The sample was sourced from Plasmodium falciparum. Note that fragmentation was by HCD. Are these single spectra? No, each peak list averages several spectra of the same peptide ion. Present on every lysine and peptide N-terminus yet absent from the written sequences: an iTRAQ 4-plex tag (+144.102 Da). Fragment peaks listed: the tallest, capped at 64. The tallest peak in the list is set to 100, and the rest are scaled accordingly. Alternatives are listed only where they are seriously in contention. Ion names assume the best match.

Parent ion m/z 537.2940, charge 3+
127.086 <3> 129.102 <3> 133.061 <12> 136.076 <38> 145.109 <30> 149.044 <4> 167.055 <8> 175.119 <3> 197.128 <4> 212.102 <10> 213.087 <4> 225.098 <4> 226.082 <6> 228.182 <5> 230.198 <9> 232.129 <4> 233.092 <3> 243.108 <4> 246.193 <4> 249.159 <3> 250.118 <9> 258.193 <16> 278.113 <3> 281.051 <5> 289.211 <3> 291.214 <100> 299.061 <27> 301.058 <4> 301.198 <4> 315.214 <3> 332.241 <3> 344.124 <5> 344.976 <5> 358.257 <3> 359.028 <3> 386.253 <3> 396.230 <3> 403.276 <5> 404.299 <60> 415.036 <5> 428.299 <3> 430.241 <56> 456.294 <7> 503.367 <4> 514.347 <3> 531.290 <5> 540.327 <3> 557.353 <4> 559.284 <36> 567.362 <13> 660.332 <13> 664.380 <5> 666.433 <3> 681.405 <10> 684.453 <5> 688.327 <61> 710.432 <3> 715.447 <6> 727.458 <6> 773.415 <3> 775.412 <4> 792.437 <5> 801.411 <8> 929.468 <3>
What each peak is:
Y immonium 136.076
intact tag 145.109
a1 230.198
int(QN) 243.108
int(NY-CO) 250.118
b1 258.193
int(NY) 278.113
y1 291.214
b2 315.214
y2 404.299
b3 430.241
parent-H2O^3 531.290
b4 559.284
y3 567.362
a5 660.332
y4-NH3 664.380
y4 681.405
b5 688.327
a6 773.415
y5-NH3 792.437
b6 801.411
b7 929.468
Candidate: IGDEEIQNYLK [0.99]
Modifications: only the fixed ones
Monoisotopic mass: 1608.8603 Da
Share of listed intensity explained: 70%
Bonds covered: 10 of 10
Stretches of unproven order: none